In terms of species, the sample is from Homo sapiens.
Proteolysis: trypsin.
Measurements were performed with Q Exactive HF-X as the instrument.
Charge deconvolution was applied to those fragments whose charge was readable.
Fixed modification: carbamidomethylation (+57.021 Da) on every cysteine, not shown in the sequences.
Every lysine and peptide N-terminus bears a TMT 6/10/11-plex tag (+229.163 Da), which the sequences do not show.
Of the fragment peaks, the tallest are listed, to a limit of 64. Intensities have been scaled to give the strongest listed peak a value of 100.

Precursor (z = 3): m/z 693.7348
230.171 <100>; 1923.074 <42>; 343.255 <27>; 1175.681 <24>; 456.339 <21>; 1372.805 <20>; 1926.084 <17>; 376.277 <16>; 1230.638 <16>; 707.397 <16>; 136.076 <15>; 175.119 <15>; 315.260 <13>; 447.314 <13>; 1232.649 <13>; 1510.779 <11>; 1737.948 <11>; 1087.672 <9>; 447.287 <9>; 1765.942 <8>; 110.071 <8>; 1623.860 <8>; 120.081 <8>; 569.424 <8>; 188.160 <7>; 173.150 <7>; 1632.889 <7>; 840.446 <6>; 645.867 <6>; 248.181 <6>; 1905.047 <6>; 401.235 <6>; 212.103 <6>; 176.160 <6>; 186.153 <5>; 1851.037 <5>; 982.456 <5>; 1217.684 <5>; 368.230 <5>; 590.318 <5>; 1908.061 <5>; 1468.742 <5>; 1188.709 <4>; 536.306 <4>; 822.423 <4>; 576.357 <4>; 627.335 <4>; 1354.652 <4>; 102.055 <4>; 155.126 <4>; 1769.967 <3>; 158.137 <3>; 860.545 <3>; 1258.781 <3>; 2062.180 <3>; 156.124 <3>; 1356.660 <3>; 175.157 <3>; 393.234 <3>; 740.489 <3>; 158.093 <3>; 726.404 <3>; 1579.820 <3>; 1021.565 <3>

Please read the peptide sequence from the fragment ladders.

Precursor at m/z 693.7348 and 3+, hence neutral mass 2078.183 Da.

y series, reading in from the C-terminus, initial value water plus a proton (19.018):
y1 376.277: +357.259 = K(+229.16)
y2 447.314: +71.037 = A
y3 576.357: +129.043 = E
y4 707.397: +131.040 = M
y5 822.423: +115.026 = D
y6 982.456: +160.033 = C(+57.02)
y? 1510.779: +528.323 = a gap, left open
y? 1623.860: +113.081 = L/I
Subtract the last y ion from the whole peptide (MH+): 455.33 = maybe L/I + L/I, after taking off the terminal +229.16

b ladder as read from the N-terminus, with a proton (1.007) as the base:
b1 343.255: +342.248 = L/I with the terminal +229.16
b2 456.339: +113.084 = L/I
b3 569.424: +113.085 = L/I
b5 740.489: +171.065 = a gap that fits G + N (order open)
b? 1372.805: +632.316 = a gap, left open
b? 1632.889: +260.084 = a gap that fits E + M (order open)
Between the last b ion and the whole peptide (MH+ - H2O): 428.29 = a gap that fits A + K(+229.16) (order open)

The complement of y 982.456 lies 357.25 from b 740.489: K(+229.16)

Sequence with mass gaps: LLL[171.065]KCDMEAK. Each L may be isoleucine.

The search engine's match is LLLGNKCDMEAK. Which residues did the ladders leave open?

Gap 171.065 -> GN (171.064)
Its calculated mass is 2078.184 Da, and the precursor gives 2078.183.

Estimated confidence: very high
Ion assignments: 230.171: cleaved tag, 343.255: b(1), 456.339: b(2), 1372.805: b(8), 376.277: y(1), 707.397: y(4), 315.260: a(1), 447.314: y(2), 1510.779: y(9), 1623.860: y(10), 569.424: b(3), 1632.889: b(10), 982.456: y(6), 822.423: y(5), 576.357: y(3), 102.055: Imm-E, 740.489: b(5)